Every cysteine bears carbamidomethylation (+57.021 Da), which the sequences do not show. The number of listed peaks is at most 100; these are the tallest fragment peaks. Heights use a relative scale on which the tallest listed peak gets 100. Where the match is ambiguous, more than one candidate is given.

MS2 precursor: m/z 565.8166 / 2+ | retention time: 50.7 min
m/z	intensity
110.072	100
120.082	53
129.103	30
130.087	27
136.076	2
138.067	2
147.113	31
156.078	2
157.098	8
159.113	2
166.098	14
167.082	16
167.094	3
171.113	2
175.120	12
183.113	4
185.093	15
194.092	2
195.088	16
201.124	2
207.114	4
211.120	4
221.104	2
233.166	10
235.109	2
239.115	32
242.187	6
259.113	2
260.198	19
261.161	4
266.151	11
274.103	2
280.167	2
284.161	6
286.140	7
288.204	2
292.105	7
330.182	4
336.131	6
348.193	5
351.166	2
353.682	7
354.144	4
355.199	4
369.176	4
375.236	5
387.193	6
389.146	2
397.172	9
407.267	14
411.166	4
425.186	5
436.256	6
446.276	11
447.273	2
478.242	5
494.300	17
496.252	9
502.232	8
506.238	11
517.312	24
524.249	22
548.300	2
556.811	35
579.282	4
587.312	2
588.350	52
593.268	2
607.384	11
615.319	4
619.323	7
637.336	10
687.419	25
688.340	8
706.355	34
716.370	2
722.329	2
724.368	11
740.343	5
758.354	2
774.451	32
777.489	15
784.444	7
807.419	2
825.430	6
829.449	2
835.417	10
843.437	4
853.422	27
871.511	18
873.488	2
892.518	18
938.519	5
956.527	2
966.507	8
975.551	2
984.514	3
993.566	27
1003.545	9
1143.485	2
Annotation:
- imm H, 110.07
- imm F, 120.08
- y1-H2O+, 129.10
- y1-NH3+, 130.09
- y1+, 147.11
- internal GI, 171.11
- internal LS-H2O, 183.11
- internal LS, 201.12
- internal SF-CO, 207.11
- a2+, 211.12
- b2-H2O+, 221.10
- internal FL-CO, 233.17
- internal SF, 235.11
- b2+, 239.12
- y2-H2O+, 242.19
- y2+, 260.20
- internal FL, 261.16
- internal TDG, 274.10
- internal DGI, 286.14
- internal LSF-H2O, 330.18
- b3-H2O+, 336.13
- internal LSF, 348.19
- b7-H2O++, 353.68
- b3+, 354.14
- y3+, 407.27
- b4+, 411.17
- y4+, 494.30
- a5+, 496.25
- b5-H2O+, 506.24
- b5+, 524.25
- p-H2O++, 556.81
- y5+, 607.38
- b6-H2O+, 619.32
- b6+, 637.34
- b7-H2O+, 706.36
- b7+, 724.37
- y7+, 777.49
- b8-H2O+, 853.42
- y8+, 892.52
- a9+, 956.53
- b9-H2O+, 966.51
- y9-H2O+, 975.55
- b9+, 984.51
- y9+, 993.57
Match: HTDGILSFLK
Confidence in the match: confident, 99%
Molecular formula: C52H83N13O15
Calculated mass: 1129.6132 Da
Error: +4.8 ppm
Explained intensity: 61%
Backbone bonds with an ion: 9 of 9
Protein's organism: Homo sapiens
Neutral mass: 1129.619 Da

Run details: The origin of the sample is Homo sapiens. Tandem mass spectra were obtained by HCD.